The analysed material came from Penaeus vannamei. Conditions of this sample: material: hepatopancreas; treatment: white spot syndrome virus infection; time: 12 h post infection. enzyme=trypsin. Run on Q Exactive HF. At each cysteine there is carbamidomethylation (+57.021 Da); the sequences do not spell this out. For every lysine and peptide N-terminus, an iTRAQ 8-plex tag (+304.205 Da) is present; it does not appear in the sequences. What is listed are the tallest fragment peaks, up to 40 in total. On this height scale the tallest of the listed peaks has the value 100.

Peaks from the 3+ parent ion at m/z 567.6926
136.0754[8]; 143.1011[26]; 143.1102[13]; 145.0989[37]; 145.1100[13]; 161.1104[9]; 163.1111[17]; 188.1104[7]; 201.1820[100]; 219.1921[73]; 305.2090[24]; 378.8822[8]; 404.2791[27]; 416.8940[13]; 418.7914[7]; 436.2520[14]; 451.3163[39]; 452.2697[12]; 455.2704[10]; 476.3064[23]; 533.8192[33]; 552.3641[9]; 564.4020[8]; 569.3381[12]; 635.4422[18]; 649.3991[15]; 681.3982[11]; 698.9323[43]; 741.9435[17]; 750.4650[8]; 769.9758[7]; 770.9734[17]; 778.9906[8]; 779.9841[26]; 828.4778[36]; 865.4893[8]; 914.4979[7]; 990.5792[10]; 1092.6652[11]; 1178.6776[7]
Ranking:
- VKDDALK (0.99)
Modified residues: only the fixed ones
Molecular formula: C55[13C]21H133N18[15N]3O21
Precursor error: -2.4 ppm
Cleavages seen: 6 of 6
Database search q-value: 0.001
Neutral mass: 1700.056 Da
Residues whose order the peaks leave open: none
Assignments:
  451.32 y1 +K
  564.40 y2 +L
  635.44 y3 +A
  750.47 y4 +D
  865.49 y5 +D
  649.40 y6^2+ +K
  404.28 b1 +V
  418.79 b2^2+ +K
  476.31 b3^2+ +D
  533.82 b4^2+ +D
  569.34 b5^2+ +A
  305.21 tag ion